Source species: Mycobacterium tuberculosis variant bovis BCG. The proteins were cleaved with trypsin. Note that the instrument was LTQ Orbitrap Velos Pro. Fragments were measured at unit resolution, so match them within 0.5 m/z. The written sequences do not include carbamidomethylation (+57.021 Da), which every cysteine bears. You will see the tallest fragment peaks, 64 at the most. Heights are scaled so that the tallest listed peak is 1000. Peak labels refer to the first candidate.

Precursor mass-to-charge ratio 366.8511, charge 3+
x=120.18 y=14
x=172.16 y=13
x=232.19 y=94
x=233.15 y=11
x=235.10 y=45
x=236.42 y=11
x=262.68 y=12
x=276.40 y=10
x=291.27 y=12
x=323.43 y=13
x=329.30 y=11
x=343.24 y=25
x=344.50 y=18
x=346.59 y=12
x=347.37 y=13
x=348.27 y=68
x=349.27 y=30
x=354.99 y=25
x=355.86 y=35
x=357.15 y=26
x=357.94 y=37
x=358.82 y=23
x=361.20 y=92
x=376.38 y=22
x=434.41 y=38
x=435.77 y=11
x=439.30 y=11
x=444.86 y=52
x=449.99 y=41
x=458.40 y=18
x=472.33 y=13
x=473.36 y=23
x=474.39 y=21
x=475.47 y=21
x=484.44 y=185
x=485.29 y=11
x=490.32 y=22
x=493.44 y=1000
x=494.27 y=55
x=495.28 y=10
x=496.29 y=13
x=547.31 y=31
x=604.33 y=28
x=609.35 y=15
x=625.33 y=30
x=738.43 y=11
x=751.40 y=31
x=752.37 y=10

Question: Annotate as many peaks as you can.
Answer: {"y2": 232.19, "y3": 361.20, "y4": 490.32, "y5": 547.31, "y6": 604.33, "y7": 751.40, "y7(2+)": 376.38, "y8(2+)": 444.86, "y9(2+)": 493.44, "b3": 348.27, "b7": 738.43, "b8(2+)": 434.41, "y3-H2O": 343.24, "y9-H2O(2+)": 484.44, "y7 13C": 752.37}

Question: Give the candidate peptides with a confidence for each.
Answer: LPHFGGEEGR
How sure: near certain

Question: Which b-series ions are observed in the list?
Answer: b3, b7 and b8.

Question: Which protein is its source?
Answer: ABC transporter substrate-binding protein (dppA, A0A045KE34), residues 304 to 313.